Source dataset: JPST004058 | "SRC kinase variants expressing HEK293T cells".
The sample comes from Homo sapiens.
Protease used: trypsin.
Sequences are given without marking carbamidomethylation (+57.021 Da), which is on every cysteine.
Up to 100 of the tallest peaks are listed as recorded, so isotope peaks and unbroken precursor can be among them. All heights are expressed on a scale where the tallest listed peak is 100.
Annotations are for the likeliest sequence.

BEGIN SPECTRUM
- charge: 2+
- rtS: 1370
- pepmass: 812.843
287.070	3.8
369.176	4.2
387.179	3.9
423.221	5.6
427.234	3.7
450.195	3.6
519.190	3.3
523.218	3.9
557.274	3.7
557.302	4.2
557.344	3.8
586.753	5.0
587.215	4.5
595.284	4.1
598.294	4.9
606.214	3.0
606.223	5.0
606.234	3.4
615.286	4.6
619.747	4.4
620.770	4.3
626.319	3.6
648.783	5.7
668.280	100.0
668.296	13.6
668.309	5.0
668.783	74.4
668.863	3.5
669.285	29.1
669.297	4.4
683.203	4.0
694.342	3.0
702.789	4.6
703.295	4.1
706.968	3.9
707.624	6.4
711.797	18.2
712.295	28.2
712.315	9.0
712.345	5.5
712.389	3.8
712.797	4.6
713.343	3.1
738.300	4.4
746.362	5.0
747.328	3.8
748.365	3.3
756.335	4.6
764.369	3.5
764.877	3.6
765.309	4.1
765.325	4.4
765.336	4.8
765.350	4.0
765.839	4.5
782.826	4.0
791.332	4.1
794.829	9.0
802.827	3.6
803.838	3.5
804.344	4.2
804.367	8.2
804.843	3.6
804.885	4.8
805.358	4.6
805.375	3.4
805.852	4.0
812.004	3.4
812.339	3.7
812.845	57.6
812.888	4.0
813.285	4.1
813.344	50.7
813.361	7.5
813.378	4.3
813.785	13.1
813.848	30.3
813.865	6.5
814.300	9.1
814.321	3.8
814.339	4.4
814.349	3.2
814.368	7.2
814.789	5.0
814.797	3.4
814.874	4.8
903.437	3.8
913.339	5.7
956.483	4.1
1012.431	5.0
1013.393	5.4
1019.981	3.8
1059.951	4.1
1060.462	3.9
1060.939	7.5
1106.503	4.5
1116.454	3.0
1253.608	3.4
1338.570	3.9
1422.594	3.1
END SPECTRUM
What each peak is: 369.18 = b4-18, 423.22 = int PPEV, 519.19 = y3, 595.28 = b6-18, 606.21 = y4, 619.75 = y10(2+), 668.28 = y11(2+), 668.78 = y11(2+) isotope, 669.29 = y11(2+) 2nd isotope, 694.34 = b7-18, 702.79 = y12-18(2+), 703.30 = y12-18(2+) isotope, 711.80 = y12(2+), 712.30 = y12(2+) isotope, 712.35 = b7, 713.34 = b7 isotope, 804.34 = parent-17(2+), 804.84 = parent-17(2+) isotope, 812.85 = parent(2+), 813.34 = parent(2+) isotope, 913.34 = y7, 1106.50 = b11, 1422.59 = y12
Match: TTSPPEVSGYSY[Phospho]EK, 98%
Chemical formula: C68H102N15O29P
Explained intensity: 52%
Cleavages seen: 6 of 13
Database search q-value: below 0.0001
From protein: Microtubule-associated protein 1B (MAP1B, P46821)
Neutral mass: 1623.671 Da